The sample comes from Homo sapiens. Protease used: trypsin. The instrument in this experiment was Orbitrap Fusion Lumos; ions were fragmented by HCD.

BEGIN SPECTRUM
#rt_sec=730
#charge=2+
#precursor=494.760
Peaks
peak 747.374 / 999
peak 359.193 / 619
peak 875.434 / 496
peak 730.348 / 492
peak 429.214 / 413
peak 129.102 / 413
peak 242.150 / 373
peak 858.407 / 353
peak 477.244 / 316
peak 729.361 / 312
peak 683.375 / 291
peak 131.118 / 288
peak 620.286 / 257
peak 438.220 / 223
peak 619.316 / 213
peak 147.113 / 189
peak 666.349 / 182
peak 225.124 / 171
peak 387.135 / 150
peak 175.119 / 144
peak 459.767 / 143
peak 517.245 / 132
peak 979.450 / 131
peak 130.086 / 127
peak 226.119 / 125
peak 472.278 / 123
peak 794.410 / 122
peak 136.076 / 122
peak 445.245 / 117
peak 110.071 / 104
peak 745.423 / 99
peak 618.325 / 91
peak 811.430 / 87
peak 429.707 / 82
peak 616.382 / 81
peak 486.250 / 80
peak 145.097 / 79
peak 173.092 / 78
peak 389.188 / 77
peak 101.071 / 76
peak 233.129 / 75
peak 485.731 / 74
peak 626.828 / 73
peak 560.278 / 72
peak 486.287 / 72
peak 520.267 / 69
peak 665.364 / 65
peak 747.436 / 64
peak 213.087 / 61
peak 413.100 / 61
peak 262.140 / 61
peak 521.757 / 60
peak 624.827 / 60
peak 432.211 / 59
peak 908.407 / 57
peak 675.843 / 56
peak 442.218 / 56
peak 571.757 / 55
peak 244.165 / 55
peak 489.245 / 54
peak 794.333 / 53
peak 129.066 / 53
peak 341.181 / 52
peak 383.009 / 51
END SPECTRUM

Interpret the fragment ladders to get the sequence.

In neutral form, the 2+ precursor at m/z 494.760 has a mass of 987.505 Da.

The y series is read from the C-terminus and starts from water plus a proton (19.018):
y1 147.113: +128.095 = K
y2 262.140: +115.027 = D
y3 359.193: +97.053 = P
y4 472.278: +113.085 = L/I
y5 619.316: +147.038 = M(+15.99)
y6 747.374: +128.058 = Q
y7 875.434: +128.060 = Q
From: last y ion; to: whole peptide (MH+); difference: 113.08 = L/I

b series, read from the N-terminus, beginning at a proton (1.007):
b2 242.150: +241.143 = a gap that could be L/I + Q
b4 517.245: +275.095 = a gap that could be M(+15.99) + Q

The peptide assignment is IQQM(+15.99)LPDK, for which the calculated mass is 987.506 Da. Caveat: nothing in these steps tells L from I.

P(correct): 99%
Marked peaks: imm. Q = 101.071; y1-18 = 129.102; y1-17 = 130.086; y1 = 147.113; internal PD = 213.087; b2-17 = 225.124; b2 = 242.150; y2 = 262.140; y3-18 = 341.181; y3 = 359.193; internal QM(+15.99)L = 389.188; y7-18^2 = 429.214; y7-17^2 = 429.707; y7^2 = 438.220; y4 = 472.278; precursor-17^2 = 486.250; b4 = 517.245; y5 = 619.316; y6-64 = 683.375; y6-18 = 729.361; y6-17 = 730.348; y6 = 747.374; y7-64 = 811.430; y7-17 = 858.407; y7 = 875.434